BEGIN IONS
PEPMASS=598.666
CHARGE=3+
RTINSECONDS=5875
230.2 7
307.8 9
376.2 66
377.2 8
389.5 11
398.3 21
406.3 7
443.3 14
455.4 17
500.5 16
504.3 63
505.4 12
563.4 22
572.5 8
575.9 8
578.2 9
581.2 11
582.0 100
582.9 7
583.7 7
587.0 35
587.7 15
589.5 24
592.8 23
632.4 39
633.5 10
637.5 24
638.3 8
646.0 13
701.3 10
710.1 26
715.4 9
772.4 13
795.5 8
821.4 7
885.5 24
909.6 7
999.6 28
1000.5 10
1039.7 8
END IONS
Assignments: y1 = 376.2 | y2 = 504.3 | y3 = 632.4 | y4 = 795.5 | y4++ = 398.3 | y5 = 909.6 | y5++ = 455.4 | b4 = 715.4 | b5 = 772.4 | b6 = 885.5 | b6++ = 443.3 | b7 = 999.6 | b7++ = 500.5 | b8++ = 582.0 | b9++ = 646.0 | b10++ = 710.1 | precursor-H2O+++ = 592.8 | y1 M+1 = 377.2 | y2 M+1 = 505.4 | y3 M+1 = 633.5 | b7 M+1 = 1000.5
Leading candidate: [TMT6plex]-LDEQGLNYQQK[TMT6plex] (99%)
Calculated mass: 1792.9725 Da | Cleavages seen: 7 of 10 | Species: Homo sapiens | Observed mass: 1792.976 Da

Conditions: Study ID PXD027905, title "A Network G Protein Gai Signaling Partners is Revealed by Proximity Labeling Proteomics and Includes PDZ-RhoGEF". The biological material was derived from Homo sapiens. Digested with trypsin. Tandem mass spectra were obtained on Orbitrap Fusion by means of CID fragmentation. Fragment m/z values are accurate only to about 0.5.